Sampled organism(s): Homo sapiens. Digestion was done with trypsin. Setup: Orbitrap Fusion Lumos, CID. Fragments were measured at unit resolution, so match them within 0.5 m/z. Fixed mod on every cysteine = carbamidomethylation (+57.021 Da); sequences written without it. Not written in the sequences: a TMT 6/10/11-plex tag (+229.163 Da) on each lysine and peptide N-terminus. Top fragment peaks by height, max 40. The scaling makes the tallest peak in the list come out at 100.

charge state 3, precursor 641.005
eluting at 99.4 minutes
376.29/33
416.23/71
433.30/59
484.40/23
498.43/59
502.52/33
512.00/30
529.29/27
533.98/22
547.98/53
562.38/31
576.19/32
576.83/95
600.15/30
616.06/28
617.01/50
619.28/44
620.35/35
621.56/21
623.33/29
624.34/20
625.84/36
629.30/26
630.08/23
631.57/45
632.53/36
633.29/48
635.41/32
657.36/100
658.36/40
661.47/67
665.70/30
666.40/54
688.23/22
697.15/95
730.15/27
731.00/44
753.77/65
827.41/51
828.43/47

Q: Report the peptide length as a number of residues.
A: Peptide length = 16 residues.

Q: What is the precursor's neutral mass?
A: A neutral mass of 1919.993 Da follows from (m/z − 1.00728) × 3.

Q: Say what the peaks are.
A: 416.23 -> y4 | 529.29 -> y5 | 600.15 -> y6 | 657.36 -> y7 | 827.41 -> y9 | 498.43 -> b6²⁺ | 547.98 -> b7²⁺ | 576.19 -> b8²⁺ | 633.29 -> b9²⁺ | 661.47 -> b10²⁺ | 697.15 -> b11²⁺ | 753.77 -> b12²⁺ | 658.36 -> y7+i

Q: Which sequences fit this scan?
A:
* GYHTFCVGLGAIPSGR (99%)

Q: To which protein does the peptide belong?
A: PHD finger protein 10 (PHF10, Q8WUB8), residues 457 to 472.

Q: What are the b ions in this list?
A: b6, b7, b8, b9, b10, b11 and b12.

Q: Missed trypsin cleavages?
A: None.

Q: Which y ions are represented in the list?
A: y4, y5, y6, y7 and y9.